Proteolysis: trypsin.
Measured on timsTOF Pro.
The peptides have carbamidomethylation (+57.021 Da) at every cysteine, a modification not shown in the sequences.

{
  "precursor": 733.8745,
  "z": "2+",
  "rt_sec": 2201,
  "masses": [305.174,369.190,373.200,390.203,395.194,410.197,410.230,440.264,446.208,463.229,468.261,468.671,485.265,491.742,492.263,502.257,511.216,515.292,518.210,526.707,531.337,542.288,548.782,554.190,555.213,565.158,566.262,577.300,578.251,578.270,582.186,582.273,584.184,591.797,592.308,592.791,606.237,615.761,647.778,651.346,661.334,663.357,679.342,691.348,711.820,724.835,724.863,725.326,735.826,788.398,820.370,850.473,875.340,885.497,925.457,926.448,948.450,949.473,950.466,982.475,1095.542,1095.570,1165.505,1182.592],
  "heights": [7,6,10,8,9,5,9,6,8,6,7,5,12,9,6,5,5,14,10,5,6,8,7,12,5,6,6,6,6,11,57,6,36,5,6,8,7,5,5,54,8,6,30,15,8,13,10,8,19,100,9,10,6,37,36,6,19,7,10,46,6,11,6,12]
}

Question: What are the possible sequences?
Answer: GGAVSLGHPIGMSGAR
Probability correct: 0.99

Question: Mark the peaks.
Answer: y8 788.398, a8 651.346, y10 982.475, y9 925.457, b8 679.342, y7 691.348, y12 1182.592, b6 485.265, y11 1095.570, y6 578.270, parent-H2O²⁺ 724.863, y10²⁺ 491.742, b7 542.288, b8-H2O 661.334, y4 390.203, y9²⁺ 463.229, y12²⁺ 591.797

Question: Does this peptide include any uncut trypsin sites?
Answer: No.

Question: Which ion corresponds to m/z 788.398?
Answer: mz=788.398; ion=y8; description=the last 8 residues (PIGMSGAR), charge 1+

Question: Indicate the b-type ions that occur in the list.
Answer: b6, b7 and b8.

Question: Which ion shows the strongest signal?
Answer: m/z 788.398 is due to y8, that is, the last 8 residues (PIGMSGAR), charge 1+.